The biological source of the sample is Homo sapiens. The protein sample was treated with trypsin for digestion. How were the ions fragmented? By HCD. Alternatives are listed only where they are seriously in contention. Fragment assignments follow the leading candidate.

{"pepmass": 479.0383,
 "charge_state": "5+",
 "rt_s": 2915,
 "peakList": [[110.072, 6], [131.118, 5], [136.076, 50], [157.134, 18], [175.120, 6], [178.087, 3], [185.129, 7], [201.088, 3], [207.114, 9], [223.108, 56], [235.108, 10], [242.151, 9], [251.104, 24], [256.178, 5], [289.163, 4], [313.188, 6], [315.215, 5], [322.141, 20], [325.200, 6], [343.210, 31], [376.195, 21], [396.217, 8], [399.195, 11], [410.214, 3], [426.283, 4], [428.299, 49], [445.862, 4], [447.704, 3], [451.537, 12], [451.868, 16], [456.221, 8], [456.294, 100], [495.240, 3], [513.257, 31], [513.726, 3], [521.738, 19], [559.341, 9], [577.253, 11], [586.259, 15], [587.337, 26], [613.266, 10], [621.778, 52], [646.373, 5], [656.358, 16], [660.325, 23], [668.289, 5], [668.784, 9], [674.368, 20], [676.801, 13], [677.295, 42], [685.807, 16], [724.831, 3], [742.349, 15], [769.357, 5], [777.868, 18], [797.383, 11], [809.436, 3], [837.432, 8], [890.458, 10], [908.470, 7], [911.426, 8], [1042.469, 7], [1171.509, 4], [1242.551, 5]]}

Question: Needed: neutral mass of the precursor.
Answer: 2390.155 Da, obtained as 5 × (m/z − 1.00728).

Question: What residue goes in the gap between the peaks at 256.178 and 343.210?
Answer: A gap of 87.032 fits serine (S), residue mass 87.032.

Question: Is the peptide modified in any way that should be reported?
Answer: No, there is none to report.

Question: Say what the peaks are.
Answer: 175.120 is y1+; 289.163 is y2+; 376.195 is y3+; 513.257 is y4+; 660.325 is y5+; 797.383 is y6+; 399.195 is y6++; 911.426 is y7+; 456.221 is y7++; 1042.469 is y8+; 521.738 is y8++; 1171.509 is y9+; 586.259 is y9++; 1242.551 is y10+; 621.778 is y10++; 685.807 is y11++; 742.349 is y12++; 495.240 is y12+++; 777.868 is y13++; 256.178 is b2+; 343.210 is b3+; 456.294 is b4+; 587.337 is b5+; 674.368 is b6+; 837.432 is b7+; 908.470 is b8+; 447.704 is y7-NH3++; 577.253 is y9-H2O++; 613.266 is y10-NH3++; 676.801 is y11-H2O++; 677.295 is y11-NH3++; 769.357 is y13-NH3++; 325.200 is b3-H2O+; 656.358 is b6-H2O+; 410.214 is b7-H2O++; 890.458 is b8-H2O+; 315.215 is a3+; 428.299 is a4+; 559.341 is a5+; 646.373 is a6+; 809.436 is a7+; 157.134 is internal AL-CO; 185.129 is internal AL; 201.088 is internal AE; 207.114 is internal YA-CO; 223.108 is internal SY-CO; 235.108 is internal YA; 242.151 is internal LQ; 251.104 is internal SY; 313.188 is internal ALQ; 322.141 is internal SYA; 110.072 is imm(H); 136.076 is imm(Y)

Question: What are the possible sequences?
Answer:
- RVSIMSYALQAEMNHFHSNR [99%]

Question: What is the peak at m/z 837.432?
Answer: The signal at m/z 837.432 corresponds to b7+, namely the first 7 residues (RVSIMSY), charge 1+.

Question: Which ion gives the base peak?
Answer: m/z 456.294 corresponds to b4+, i.e. the first 4 residues (RVSI), charge 1+.

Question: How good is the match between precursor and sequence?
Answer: Computed m/z 479.0347, giving +7.5 ppm error.